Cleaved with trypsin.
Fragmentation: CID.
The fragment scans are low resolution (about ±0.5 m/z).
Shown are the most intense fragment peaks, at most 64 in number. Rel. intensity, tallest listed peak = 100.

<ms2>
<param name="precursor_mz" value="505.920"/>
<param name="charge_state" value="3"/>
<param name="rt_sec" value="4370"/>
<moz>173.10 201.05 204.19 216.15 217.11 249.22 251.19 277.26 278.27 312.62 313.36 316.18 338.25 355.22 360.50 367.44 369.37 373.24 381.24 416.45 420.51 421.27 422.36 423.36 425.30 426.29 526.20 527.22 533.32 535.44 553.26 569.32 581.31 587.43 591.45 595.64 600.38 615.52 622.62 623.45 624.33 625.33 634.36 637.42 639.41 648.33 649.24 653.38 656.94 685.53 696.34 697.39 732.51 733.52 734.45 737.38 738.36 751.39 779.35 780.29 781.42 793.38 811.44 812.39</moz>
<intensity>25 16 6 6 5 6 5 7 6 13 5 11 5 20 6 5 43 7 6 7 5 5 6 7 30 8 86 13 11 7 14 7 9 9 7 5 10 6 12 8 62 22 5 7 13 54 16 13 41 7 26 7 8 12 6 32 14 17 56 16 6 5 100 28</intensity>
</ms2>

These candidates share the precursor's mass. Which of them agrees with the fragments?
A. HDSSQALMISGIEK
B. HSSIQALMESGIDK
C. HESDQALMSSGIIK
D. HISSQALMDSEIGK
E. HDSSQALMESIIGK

D

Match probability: 0.99
Fragment annotation: {"y2": 204.19, "b2": 251.19, "b6(2+)": 312.62, "b3": 338.25, "b7(2+)": 369.37, "b4": 425.30, "b4+i": 426.29, "y5": 533.32, "b5": 553.26, "b11(2+)": 600.38, "b6": 624.33, "b6+i": 625.33, "y6": 648.33, "y6+i": 649.24, "b12(2+)": 656.94, "b7": 737.38, "b7+i": 738.36, "y7": 779.35, "y7+i": 780.29}